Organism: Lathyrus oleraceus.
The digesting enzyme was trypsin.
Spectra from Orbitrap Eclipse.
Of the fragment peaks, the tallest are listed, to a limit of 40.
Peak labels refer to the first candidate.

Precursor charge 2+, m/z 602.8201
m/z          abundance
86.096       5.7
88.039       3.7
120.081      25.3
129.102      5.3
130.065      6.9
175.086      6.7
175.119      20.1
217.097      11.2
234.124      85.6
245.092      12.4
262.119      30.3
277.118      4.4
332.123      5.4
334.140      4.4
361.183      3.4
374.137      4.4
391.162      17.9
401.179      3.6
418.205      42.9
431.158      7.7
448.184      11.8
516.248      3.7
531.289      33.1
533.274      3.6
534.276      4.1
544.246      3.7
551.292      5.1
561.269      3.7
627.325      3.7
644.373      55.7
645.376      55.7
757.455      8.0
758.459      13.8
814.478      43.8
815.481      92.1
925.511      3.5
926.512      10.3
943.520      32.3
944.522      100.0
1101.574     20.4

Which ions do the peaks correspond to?
m/z 175.12: y1
m/z 361.18: y3
m/z 418.21: y4
m/z 531.29: y5
m/z 644.37: y6
m/z 757.46: y7
m/z 814.48: y8
m/z 943.52: y9
m/z 262.12: b2
m/z 391.16: b3
m/z 448.18: b4
m/z 561.27: b5
m/z 401.18: y4-NH3
m/z 925.51: y9-H2O
m/z 245.09: b2-NH3
m/z 374.14: b3-NH3
m/z 431.16: b4-NH3
m/z 544.25: b5-NH3
m/z 234.12: a2
m/z 533.27: a5
m/z 277.12: int(FE)
m/z 334.14: int(FEG)
m/z 86.10: immonium L/I
m/z 88.04: immonium D
m/z 120.08: immonium F

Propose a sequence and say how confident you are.
NFEGILIGADR
Estimated confidence: 99%

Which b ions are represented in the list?
b2, b3, b4 and b5.

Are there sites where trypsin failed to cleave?
It has none.

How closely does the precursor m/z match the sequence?
The m/z should be 602.8197 in theory, so the error is +0.7 ppm.

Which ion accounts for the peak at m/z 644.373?
m/z 644.373: y6, the last 6 residues (LIGADR), charge 1+.